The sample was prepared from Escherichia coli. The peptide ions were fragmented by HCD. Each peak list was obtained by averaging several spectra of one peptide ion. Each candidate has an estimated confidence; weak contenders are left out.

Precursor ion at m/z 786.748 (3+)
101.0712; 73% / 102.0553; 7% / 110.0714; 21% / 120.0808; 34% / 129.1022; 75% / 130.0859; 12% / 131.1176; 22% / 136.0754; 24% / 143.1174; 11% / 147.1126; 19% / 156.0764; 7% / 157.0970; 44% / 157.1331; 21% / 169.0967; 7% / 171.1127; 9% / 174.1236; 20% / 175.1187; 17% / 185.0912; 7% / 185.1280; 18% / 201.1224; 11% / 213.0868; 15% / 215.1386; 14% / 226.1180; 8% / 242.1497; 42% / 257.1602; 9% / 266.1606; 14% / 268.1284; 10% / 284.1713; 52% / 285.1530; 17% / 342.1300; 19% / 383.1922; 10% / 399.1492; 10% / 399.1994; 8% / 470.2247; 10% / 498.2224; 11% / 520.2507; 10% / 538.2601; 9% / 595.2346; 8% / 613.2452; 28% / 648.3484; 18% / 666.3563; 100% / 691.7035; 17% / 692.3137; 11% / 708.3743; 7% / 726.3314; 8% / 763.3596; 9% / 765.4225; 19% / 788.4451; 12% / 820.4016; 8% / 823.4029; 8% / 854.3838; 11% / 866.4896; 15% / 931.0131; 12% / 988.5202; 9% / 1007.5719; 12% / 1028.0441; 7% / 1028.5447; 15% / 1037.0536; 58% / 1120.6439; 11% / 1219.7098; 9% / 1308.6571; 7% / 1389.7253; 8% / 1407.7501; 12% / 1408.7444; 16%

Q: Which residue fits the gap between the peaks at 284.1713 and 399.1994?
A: The gap comes to 115.0281. The residue that fits is aspartate (D), residue mass 115.0269.

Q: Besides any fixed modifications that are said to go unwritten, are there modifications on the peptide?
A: Yes, the peptide bears carboxylation on D4.

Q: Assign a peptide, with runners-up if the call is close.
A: LQPD[Carboxy]EGVDIQVLNKVPGLDHK
Chance of being right: 0.99

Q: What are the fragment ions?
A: 101.0712 -> immonium Q; 102.0553 -> immonium E; 110.0714 -> immonium H; 129.1022 -> y1-18; 130.0859 -> y1-17; 147.1126 -> y1; 242.1497 -> b2; 266.1606 -> y2-18; 284.1713 -> y2; 285.1530 -> y5^2+; 383.1922 -> int. PGLD; 399.1994 -> y3; 470.2247 -> a4; 498.2224 -> b4; 520.2507 -> int. PGLDH; 648.3484 -> y6-18; 666.3563 -> y6; 765.4225 -> y7; 788.4451 -> y14^2+; 866.4896 -> y16^2+; 931.0131 -> y17^2+; 1007.5719 -> y9; 1120.6439 -> y10; 1219.7098 -> y11

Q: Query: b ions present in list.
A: b2 and b4.

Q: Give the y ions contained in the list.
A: y1, y2, y3, y5, y6, y7, y9, y10, y11, y14, y16 and y17.

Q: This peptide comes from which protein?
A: Glucose-6-phosphate 1-dehydrogenase (zwf, P0AC53), residues 376 to 396.